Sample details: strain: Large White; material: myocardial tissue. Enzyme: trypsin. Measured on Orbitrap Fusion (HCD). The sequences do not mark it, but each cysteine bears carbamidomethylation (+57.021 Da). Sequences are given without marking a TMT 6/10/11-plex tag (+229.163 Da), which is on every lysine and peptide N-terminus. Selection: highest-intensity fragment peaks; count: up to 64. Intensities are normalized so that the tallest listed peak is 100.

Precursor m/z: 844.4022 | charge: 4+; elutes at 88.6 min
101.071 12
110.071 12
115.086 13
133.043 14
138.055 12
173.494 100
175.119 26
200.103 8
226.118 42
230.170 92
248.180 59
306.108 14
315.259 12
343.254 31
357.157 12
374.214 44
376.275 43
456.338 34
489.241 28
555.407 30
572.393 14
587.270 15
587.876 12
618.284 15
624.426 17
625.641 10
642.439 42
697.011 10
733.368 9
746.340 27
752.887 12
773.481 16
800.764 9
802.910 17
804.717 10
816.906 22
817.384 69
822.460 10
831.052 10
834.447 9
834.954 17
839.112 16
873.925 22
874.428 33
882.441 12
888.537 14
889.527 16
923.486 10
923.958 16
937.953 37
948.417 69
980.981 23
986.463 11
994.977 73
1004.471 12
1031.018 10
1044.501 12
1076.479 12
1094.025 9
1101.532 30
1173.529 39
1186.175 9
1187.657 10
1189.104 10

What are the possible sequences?
LLVSMCQGNRDENQNVNPQMAQEDAQR (prob. 99%)

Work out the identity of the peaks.
  175.119 y1
  374.214 y3
  489.241 y4
  618.284 y5
  746.340 y6
  817.384 y7
  948.417 y8
  1076.479 y9
  1173.529 y10
  587.270 y10²⁺
  343.254 b1
  456.338 b2
  555.407 b3
  642.439 b4
  773.481 b5
  816.906 b12²⁺
  873.925 b13²⁺
  937.953 b14²⁺
  994.977 b15²⁺
  1044.501 b16²⁺
  1101.532 b17²⁺
  624.426 b4-H2O
  986.463 b15-NH3²⁺
  315.259 a1
  200.103 int(AQ)
  226.118 int(PQ)
  357.157 int(PQM)
  101.071 imm(Q)
  133.043 imm(C(cam))
  230.170 tag ion
  874.428 b13²⁺ 13C

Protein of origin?
Annexin (ANXA7, A0A8D1H0T0), residues 400 to 426.

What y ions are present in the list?
y1, y3, y4, y5, y6, y7, y8, y9 and y10.

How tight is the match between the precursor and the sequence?
The computed m/z is 844.4014; the error is therefore +1.0 ppm.

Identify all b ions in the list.
b1, b2, b3, b4, b5, b12, b13, b14, b15, b16 and b17.